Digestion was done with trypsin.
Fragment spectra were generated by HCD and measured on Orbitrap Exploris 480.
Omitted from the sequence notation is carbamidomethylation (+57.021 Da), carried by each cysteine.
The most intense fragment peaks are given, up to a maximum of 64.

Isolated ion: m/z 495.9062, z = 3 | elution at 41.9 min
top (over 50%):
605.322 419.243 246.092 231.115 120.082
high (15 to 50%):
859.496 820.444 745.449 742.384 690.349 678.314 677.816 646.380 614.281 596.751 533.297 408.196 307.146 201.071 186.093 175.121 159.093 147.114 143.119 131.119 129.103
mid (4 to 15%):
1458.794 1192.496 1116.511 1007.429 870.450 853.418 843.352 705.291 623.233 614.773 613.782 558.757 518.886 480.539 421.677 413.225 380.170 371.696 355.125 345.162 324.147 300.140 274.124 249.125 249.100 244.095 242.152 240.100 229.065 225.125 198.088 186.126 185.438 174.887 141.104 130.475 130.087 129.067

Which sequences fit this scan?
IQQDMQHWPFR (99%)

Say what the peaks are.
120.082 = imm(F), 419.243 = y3, 605.322 = y4, 175.121 = y1, 678.314 = y10-NH3++, 677.816 = y10-H2O++, 159.093 = imm(W), 742.384 = y5, 614.281 = y9-NH3++, 870.450 = y6, 242.152 = b2, 371.696 = y5++, 853.418 = y6-NH3, 1116.511 = y8, 558.757 = y8++, 613.782 = y9-H2O++, 225.125 = b2-NH3

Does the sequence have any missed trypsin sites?
Zero missed sites.

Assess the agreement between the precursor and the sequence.
The computed m/z is 495.9067; the error is therefore -1.0 ppm.

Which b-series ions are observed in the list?
b2.

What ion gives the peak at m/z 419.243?
The peak at m/z 419.243 is the ion y3, which here means the last 3 residues (PFR), charge 1+.